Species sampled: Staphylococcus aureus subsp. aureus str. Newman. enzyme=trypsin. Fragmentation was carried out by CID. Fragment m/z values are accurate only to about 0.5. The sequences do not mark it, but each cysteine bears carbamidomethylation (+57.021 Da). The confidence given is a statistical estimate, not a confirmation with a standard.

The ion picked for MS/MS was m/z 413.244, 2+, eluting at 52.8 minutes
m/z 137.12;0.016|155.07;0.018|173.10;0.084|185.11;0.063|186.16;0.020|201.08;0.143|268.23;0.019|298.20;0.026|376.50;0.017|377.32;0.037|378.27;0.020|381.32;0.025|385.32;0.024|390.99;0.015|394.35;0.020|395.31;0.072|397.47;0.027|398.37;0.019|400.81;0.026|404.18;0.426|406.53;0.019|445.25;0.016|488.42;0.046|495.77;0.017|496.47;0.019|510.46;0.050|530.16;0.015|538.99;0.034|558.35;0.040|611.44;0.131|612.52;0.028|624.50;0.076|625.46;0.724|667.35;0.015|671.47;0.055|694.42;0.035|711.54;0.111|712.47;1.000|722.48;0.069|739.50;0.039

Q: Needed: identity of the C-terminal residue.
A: Lysine (K).

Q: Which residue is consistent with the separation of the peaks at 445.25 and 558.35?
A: The difference is 113.10, which corresponds to leucine or isoleucine (L/I), residue mass 113.08.

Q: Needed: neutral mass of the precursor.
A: The m/z less the proton mass (1.00728), all multiplied by 2, is 824.473 Da.

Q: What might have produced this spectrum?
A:
1) ISDEILK[Label:13C(6)15N(2)] (near certain)

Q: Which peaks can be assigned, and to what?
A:
  173.10 a2
  201.08 b2
  298.20 b3-H2O
  381.32 y3
  404.18 p-H2O++
  445.25 b4
  510.46 y4
  558.35 b5
  625.46 y5
  671.47 b6
  694.42 y6-H2O
  712.47 y6